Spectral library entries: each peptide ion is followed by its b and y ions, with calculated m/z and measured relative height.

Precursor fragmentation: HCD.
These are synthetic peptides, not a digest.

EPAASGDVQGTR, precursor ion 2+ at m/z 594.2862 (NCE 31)
175.119 16 y1
227.103 5 b2
276.167 4 y2
298.140 5 b3
333.188 25 y3
338.175 1 y6^2
366.685 1 y7^2
369.177 9 b4
410.201 3 y8^2
445.720 1 y9^2
461.247 21 y4
481.239 1 y10^2
529.765 13 y11^2
560.315 27 y5
675.342 13 y6
732.363 75 y7
819.396 100 y8
890.433 26 y9
961.470 24 y10
1058.522 1 y11

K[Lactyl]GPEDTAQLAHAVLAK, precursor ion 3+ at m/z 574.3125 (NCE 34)
147.113 100 y1
218.150 62 y2
258.145 29 b2
319.703 10 y6^2
331.234 15 y3
355.198 11 b3
430.302 9 y4
484.240 7 b4
501.340 16 y5
619.349 10 y12^2
638.398 27 y6
646.318 6 b12^2
683.870 6 y13^2
700.315 15 b6
709.436 31 y7
732.396 19 y14^2
752.394 7 b14^2
760.907 10 y15^2
771.352 6 b7
822.520 17 y8
899.411 9 b8
950.578 12 y9
1021.615 8 y10
1237.690 9 y12

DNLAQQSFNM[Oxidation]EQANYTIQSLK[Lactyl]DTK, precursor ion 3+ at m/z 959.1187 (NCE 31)
147.113 17 y1
230.077 100 b2
248.160 15 y2
343.161 91 b3
363.187 22 y3
382.213 1 y6^2
414.198 43 b4
502.785 3 y8^2
542.257 15 b5
553.309 4 y9^2
563.304 39 y4
670.315 19 b6
676.388 19 y5
727.380 10 y12^2
757.348 5 b7
763.420 51 y6
891.478 41 y7
986.470 1 y16^2
1004.562 17 y8
1018.459 1 b9
1105.610 42 y9
1165.494 2 b10
1167.550 3 y19^2
1268.673 25 y10
1294.537 3 b11
1323.639 1 y22^2
1382.716 11 y11
1453.753 8 y12
1581.812 5 y13
1871.786 1 b16

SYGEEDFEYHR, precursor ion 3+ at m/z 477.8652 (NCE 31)
156.593 1 y2^2
175.119 94 y1
238.124 3 y3^2
251.103 37 b2
302.646 3 y4^2
308.124 10 b3
312.178 63 y2
376.180 22 y5^2
433.693 18 y6^2
437.167 8 b4
475.241 100 y3
498.215 34 y7^2
562.736 11 y8^2
566.209 1 b5
591.247 95 y9^2
604.284 71 y4
672.778 6 y10^2
681.236 2 b6
751.352 58 y5
866.379 64 y6
995.422 55 y7
1124.464 1 y8
1181.486 6 y9

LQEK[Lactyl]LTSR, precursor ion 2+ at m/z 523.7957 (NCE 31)
175.119 100 y1
242.150 85 b2
262.151 11 y2
338.703 2 y5^2
363.199 24 y3
371.193 6 b3
403.224 2 y6^2
436.740 1 b7^2
467.254 5 y7^2
476.283 24 y4
571.309 4 b4
676.399 25 y5
785.440 1 b6
805.441 88 y6
872.472 1 b7
933.500 11 y7

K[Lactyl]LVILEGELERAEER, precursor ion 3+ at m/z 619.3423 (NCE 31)
175.119 10 y1
304.162 15 y2
314.207 27 b2
330.675 1 y5^2
395.196 1 y6^2
413.276 22 b3
451.738 3 y7^2
504.241 3 y4
516.259 1 y8^2
526.360 2 b4
544.770 9 y9^2
598.842 1 b10^2
609.291 11 y10^2
660.342 2 y5
665.833 31 y11^2
722.376 50 y12^2
771.910 100 y13^2
789.385 1 y6
825.508 1 b7
828.452 20 y14^2
1031.512 1 y8
1088.533 1 y9
1217.576 1 y10
1352.778 1 b11

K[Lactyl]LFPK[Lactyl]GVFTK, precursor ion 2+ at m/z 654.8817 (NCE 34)
147.113 7 y1
248.160 10 y2
314.207 42 b2
376.221 1 y6^2
395.229 14 y3
424.747 19 y7^2
461.276 40 b3
494.297 5 y4
498.282 11 y8^2
551.319 25 y5
558.329 1 b4
751.435 10 y6
758.445 1 b5
815.466 2 b6
848.488 100 y7
914.535 2 b7
995.556 73 y8
1108.640 10 y9

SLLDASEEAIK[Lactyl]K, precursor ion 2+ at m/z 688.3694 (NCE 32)
147.113 25 y1
201.123 100 b2
314.207 11 b3
347.229 25 y2
438.737 1 y7^2
460.313 12 y3
531.350 11 y4
588.311 4 y10^2
615.317 4 b11^2
660.393 11 y5
789.435 12 y6
845.389 1 b8
876.467 26 y7
916.426 3 b9
947.504 22 y8
1062.531 37 y9
1175.615 20 y10

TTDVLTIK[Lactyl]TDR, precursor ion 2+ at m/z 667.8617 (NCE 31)
175.119 87 y1
203.103 34 b2
290.146 4 y2
318.130 74 b3
352.701 1 y5^2
391.194 12 y3
417.198 29 b4
523.292 1 b9^2
530.282 4 b5
591.310 32 y4
704.394 32 y5
744.414 1 b7
805.441 100 y6
918.525 85 y7
944.530 1 b8
1017.594 21 y8
1132.621 40 y9
1233.668 1 y10

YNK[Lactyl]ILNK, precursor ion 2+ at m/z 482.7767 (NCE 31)
147.113 65 y1
244.166 19 y4^2
261.156 98 y2
278.114 27 b2
344.224 5 y5^2
374.240 74 y3
401.245 8 y6^2
409.724 3 b6^2
478.230 87 b3
487.324 58 y4
591.314 17 b4
687.440 100 y5
801.483 77 y6
818.441 2 b6